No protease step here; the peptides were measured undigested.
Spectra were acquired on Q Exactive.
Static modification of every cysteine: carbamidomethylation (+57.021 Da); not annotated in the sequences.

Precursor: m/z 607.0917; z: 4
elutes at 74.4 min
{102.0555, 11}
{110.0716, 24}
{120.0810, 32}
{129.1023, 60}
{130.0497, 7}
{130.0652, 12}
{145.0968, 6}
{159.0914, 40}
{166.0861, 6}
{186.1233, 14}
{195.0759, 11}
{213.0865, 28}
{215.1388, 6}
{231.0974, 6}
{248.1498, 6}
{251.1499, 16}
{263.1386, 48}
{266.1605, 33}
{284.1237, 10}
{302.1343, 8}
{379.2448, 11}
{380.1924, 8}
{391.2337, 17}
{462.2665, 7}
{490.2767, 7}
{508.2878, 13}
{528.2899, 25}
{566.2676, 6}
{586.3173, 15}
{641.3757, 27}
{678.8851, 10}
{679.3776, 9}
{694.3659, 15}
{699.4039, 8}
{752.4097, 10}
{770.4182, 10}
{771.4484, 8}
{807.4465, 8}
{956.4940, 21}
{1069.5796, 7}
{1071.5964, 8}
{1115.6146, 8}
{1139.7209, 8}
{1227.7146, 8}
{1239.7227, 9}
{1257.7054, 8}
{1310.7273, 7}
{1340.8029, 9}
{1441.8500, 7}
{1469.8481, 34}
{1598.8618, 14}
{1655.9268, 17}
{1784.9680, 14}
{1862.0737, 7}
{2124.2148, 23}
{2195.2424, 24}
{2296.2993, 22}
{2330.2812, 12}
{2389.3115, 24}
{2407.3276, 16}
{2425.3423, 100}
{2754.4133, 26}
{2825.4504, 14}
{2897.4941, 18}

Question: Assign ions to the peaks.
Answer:
- y1+ +F, 166.0861
- y2+ +P, 263.1386
- y3+ +K, 391.2337
- y4+ +H, 528.2899
- y5+ +L, 641.3757
- y6+ +E, 770.4182
- y7+ +W, 956.4940
- y8+ +L, 1069.5796
- y11+ +AAV, 1310.7273
- y13+ +CK, 1598.8618
- y18+, 2124.2148
- y19+ +A, 2195.2424
- y20+ +T, 2296.2993
- b1+ +(+42.01)-S, 130.0497
- b2+ +T, 231.0974
- b3+ +A, 302.1343
- b6+ +GKV, 586.3173
- b7+ +I, 699.4039
- b10+ +KCK, 1115.6146
- b12+ +AA, 1257.7054
- b13++ +V, 678.8851
- b14+ +L, 1469.8481
- b15+ +W, 1655.9268
- b16+ +E, 1784.9680
- y6-H2O+, 752.4097
- b2-H2O+, 213.0865
- b3-H2O+, 284.1237
- a1+, 102.0555
- a14+, 1441.8500
- precursor+, 2425.3423
- int(GK), 186.1233
- int(LH), 251.1499
- int(HK), 266.1605
- int(LHK), 379.2448
- int(ELH), 380.1924
- int(ELHK), 508.2878
- int(WELH), 566.2676
- immonium H, 110.0716
- immonium F, 120.0810
- immonium W, 159.0914

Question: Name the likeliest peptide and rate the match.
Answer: (+42.01)-STAGKVIKCKAAVLWELHKPF - confident, 99%